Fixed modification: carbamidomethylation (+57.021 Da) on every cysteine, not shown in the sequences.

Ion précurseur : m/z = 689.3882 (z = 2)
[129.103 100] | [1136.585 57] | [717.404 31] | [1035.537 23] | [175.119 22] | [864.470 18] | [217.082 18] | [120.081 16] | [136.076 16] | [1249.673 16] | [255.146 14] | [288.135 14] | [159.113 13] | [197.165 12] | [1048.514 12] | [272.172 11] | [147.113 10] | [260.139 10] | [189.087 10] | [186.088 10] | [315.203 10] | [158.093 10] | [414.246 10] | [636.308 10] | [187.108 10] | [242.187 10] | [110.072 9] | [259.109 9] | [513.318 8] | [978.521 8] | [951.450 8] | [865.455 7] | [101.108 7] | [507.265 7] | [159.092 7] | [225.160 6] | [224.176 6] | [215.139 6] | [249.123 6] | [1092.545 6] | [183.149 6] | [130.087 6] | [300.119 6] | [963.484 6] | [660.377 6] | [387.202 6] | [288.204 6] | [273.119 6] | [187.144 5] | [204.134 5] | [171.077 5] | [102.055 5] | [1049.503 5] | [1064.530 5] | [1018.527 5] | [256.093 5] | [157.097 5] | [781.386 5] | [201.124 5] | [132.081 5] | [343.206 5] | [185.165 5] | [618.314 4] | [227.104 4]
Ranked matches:
1. KLTGNFGFVAAPR (near certain, 99%)
Formula: C64H100N18O16
Calculated mass: 1376.7565 Da
Error: +3.9 ppm
Protein: 3'(2'),5'-bisphosphate nucleotidase (NCU05342, Q1K8M2)
Position in protein: 354-366
Taxon: Neurospora crassa
Residues the ladder does not order: none
Ion assignments:
[129.103 100] ? | [1136.585 57] y11 | [717.404 31] y7 | [1035.537 23] y10 | [175.119 22] y1 | [864.470 18] y8 | [217.082 18] ? | [120.081 16] imm. F | [136.076 16] ? | [1249.673 16] y12 | [255.146 14] y2-NH3 | [288.135 14] ? | [159.113 13] ? | [197.165 12] ? | [1048.514 12] ? | [272.172 11] y2 | [147.113 10] ? | [260.139 10] ? | [189.087 10] ? | [186.088 10] ? | [315.203 10] ? | [158.093 10] y1-NH3 | [414.246 10] y4 | [636.308 10] ? | [187.108 10] ? | [242.187 10] b2 | [110.072 9] ? | [259.109 9] ? | [513.318 8] y5 | [978.521 8] y9 | [951.450 8] ? | [865.455 7] b8 | [101.108 7] a1 | [507.265 7] ? | [159.092 7] ? | [225.160 6] b2-NH3 | [224.176 6] b2-H2O | [215.139 6] internal LT | [249.123 6] ? | [1092.545 6] ? | [183.149 6] ? | [130.087 6] ? | [300.119 6] ? | [963.484 6] ? | [660.377 6] y6 | [387.202 6] ? | [288.204 6] ? | [273.119 6] internal TGN | [187.144 5] internal LT-CO | [204.134 5] ? | [171.077 5] ? | [102.055 5] ? | [1049.503 5] ? | [1064.530 5] ? | [1018.527 5] b10-NH3 | [256.093 5] ? | [157.097 5] ? | [781.386 5] ? | [201.124 5] ? | [132.081 5] ? | [343.206 5] y3 | [185.165 5] ? | [618.314 4] ? | [227.104 4] ?

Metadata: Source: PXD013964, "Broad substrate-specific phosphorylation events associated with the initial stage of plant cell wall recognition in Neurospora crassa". Species of origin: Neurospora crassa. Sample details: strain: FGSC 2489; genotype: wild type; medium: Vogel's salts, pre-grown on 2% sucrose; treatment: D-galacturonic acid + L-rhamnose; dose: 1 mM each; time: 2 minute. Digestion was done with trypsin. Run on Q Exactive.